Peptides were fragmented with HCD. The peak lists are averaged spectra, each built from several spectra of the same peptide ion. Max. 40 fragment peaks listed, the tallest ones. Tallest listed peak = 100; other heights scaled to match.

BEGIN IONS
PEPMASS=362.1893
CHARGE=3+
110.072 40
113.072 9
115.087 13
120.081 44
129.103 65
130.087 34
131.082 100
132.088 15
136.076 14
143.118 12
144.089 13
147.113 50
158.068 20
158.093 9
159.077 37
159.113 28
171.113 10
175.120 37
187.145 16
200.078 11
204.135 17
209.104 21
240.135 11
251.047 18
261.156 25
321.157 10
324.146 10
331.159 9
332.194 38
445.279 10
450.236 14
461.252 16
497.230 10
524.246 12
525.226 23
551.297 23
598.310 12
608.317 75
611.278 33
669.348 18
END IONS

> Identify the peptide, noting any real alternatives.
  SAASVAHWQK (secure)

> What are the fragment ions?
| m/z | ion |
|---|---|
| 147.113 | y1 |
| 461.252 | y3 |
| 598.310 | y4 |
| 669.348 | y5 |
| 159.077 | b2 |
| 129.103 | y1-H2O |
| 130.087 | y1-NH3 |
| 131.082 | a2 |
| 110.072 | imm H |
| 132.088 | a2+i |

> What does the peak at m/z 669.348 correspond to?
m/z 669.348 represents y5, namely the last 5 residues (AHWQK), charge 1+.

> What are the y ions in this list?
y1, y3, y4 and y5.

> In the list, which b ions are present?
b2.